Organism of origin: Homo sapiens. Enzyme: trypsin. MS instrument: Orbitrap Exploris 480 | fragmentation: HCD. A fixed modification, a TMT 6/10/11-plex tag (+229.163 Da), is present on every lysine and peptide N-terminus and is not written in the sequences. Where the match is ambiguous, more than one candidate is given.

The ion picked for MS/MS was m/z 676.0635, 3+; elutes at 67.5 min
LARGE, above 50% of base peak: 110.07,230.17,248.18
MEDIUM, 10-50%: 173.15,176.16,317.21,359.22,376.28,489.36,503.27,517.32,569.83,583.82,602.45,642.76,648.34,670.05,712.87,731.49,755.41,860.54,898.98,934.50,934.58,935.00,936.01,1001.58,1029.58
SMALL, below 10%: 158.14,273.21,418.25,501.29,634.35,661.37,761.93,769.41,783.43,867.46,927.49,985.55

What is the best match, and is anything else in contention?
RVWEAGTHEELLK
Certainty: 0.99

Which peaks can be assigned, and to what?
110.07 Imm-H, 230.17 cleaved tag, 376.28 y1, 489.36 y2, 569.83 y8-NH3^2, 583.82 b8^2, 602.45 y3, 648.34 b9^2, 712.87 b10^2, 731.49 y4, 769.41 b11^2, 860.54 y5, 1001.58 a7, 1029.58 b7

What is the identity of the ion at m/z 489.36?
Assignment for m/z 489.36: y2, i.e. the last 2 residues (LK), charge 1+.

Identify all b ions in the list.
b7, b8, b9, b10 and b11.